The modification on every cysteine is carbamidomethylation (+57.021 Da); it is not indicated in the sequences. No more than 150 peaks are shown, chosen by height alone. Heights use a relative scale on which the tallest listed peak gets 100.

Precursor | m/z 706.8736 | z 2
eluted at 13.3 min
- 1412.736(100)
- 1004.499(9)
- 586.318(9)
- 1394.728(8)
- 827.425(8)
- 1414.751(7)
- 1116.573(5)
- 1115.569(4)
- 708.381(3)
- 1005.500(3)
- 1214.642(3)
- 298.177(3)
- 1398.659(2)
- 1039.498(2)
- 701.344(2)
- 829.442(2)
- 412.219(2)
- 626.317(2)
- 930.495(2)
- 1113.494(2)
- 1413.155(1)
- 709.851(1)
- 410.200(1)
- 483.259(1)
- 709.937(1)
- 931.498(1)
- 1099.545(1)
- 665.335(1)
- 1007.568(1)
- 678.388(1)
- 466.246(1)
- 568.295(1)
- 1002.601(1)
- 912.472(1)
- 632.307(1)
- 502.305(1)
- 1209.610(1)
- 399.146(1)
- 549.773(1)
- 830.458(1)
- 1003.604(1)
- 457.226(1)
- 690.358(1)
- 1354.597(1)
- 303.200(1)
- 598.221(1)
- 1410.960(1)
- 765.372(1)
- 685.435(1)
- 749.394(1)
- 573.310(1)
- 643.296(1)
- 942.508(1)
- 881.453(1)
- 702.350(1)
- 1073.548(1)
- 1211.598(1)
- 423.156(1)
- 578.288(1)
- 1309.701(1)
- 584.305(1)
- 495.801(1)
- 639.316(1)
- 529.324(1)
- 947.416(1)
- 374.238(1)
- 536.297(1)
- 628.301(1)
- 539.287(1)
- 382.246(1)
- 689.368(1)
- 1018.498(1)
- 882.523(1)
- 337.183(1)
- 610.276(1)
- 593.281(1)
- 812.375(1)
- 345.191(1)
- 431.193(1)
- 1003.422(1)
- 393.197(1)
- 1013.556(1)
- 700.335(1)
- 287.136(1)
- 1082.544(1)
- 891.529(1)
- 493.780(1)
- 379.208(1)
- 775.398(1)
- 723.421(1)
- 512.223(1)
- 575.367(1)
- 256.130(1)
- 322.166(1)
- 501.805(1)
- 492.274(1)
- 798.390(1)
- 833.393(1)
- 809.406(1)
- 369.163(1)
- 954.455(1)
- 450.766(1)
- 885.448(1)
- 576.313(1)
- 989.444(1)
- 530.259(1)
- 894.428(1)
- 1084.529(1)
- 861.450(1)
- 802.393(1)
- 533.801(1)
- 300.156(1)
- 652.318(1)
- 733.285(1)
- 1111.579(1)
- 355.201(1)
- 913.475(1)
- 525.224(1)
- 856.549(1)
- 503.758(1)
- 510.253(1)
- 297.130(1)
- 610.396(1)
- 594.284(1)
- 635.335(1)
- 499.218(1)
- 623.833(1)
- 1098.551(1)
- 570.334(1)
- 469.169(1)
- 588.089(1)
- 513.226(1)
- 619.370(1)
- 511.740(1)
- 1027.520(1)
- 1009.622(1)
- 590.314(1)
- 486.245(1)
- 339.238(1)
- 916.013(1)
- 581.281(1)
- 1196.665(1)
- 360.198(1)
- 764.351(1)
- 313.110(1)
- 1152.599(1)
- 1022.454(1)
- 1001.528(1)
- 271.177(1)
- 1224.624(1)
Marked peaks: 303.200 y3+; 374.238 y4+; 586.318 y6+; 701.344 y7+; 829.442 y8+; 930.495 y9+; 1001.528 y10+; 1115.569 y11+; 1214.642 y12+; 298.177 b3+; 412.219 b4+; 483.259 b5+; 584.305 b6+; 827.425 b8+; 1039.498 b10+; 1209.610 b12+; 912.472 y9-H2O+; 457.226 y9-NH3++; 1098.551 y11-NH3+; 549.773 y11-NH3++; 1309.701 y13-H2O+; 809.406 b8-H2O+; 511.740 b10-NH3++; 1412.736 precursor+; 287.136 internal NAT; 702.350 y7+ 13C; 913.475 y9-H2O+ 13C; 931.498 y9+ 13C; 1116.573 y11+ 13C
Putative peptide: (+27.99)-GIVNATKDPDAVGK
Confidence: 85%
Alternative assignments: something else - 15%
Chemical formula: C60H101N17O22
Mass error: +1.4 ppm
Explained intensity: 61%
Observed mass: 1411.733 Da
Order not fixed by the main ion series: G1-I2, P9-D10, G13-K14

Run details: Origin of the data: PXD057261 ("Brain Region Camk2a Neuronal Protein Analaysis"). This sample is of Mus musculus origin. Camk2a+ excitatory neurons in mice were labelled in vivo with a cell-type-specific BONCAT tool (mutant PheRS expressed under Camk2a-Cre), brain regions were dissected, and labelled nascent proteins were enriched and analysed by LC-MS. These runs compare cortex from a BONCAT transgenic mouse with a wild-type background control to identify labelled neuronal proteins. Sample conditions: extract: BONCAT-labelled protein enrichment (DBCO beads). Digestion: trypsin. Instrument: timsTOF Pro.